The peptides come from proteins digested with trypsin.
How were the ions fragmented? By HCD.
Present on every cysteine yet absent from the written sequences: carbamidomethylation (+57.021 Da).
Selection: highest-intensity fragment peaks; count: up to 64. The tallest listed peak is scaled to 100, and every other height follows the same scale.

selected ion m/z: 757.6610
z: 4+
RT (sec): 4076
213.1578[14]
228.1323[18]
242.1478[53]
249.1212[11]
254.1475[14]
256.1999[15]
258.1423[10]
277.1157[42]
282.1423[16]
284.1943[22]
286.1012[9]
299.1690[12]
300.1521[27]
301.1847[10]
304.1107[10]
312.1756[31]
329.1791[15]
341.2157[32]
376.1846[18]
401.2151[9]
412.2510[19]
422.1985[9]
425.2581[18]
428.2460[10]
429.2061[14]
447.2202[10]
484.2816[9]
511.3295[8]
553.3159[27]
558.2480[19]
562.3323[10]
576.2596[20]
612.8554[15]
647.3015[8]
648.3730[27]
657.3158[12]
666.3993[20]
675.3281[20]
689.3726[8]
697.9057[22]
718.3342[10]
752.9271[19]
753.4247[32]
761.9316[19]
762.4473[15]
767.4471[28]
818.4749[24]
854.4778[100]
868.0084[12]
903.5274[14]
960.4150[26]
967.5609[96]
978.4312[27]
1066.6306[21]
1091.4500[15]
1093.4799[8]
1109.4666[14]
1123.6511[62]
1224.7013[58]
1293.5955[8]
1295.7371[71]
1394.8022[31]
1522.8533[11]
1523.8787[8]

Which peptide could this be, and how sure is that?
#1 EAVFEVSDTMIAVLQVATGVISTLQIHR (prob. 99%)

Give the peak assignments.
y7+ 854.48 | y8+ 967.56 | y12+ 1295.74 | y10+ 1123.65 | y11+ 1224.70 | int. LQ 242.15 | int. FE 277.12 | int. VLQ 341.22 | y14-NH3++ 753.42 | y13+ 1394.80 | y2+ 312.18 | y6+ 767.45 | y4+ 553.32 | b9+ 978.43 | b3+ 300.15 | y12++ 648.37 | b9-H2O+ 960.42 | y15++ 818.47 | y13++ 697.91 | int. IAV 284.19 | y9+ 1066.63 | b5+ 576.26 | b6+ 675.33 | y5+ 666.40 | y14++ 761.93 | y14-H2O++ 752.93 | int. AVLQ 412.25 | b5-H2O+ 558.25 | y3+ 425.26 | int. VFE 376.18 | int. QV 228.13 | b3-H2O+ 282.14 | int. VATG 329.18 | y11++ 612.86 | int. VL 213.16 | b4-H2O+ 429.21 | y17++ 903.53 | b10+ 1109.47 | b6-H2O+ 657.32 | int. QVA 299.17 | y16++ 868.01 | int. FE-CO 249.12 | y14+ 1522.85 | int. TGV 258.14 | y10++ 562.33 | b4+ 447.22 | int. SDT 304.11 | y8++ 484.28 | int. SDT-H2O 286.10 | b12+ 1293.60

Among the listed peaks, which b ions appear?
b3, b4, b5, b6, b9, b10 and b12.

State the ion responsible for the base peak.
m/z 854.4778 represents y7+, namely the last 7 residues (STLQIHR), charge 1+.

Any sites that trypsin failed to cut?
There are none.

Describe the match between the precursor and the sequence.
The m/z calculates to 757.6600, so the error is +1.3 ppm.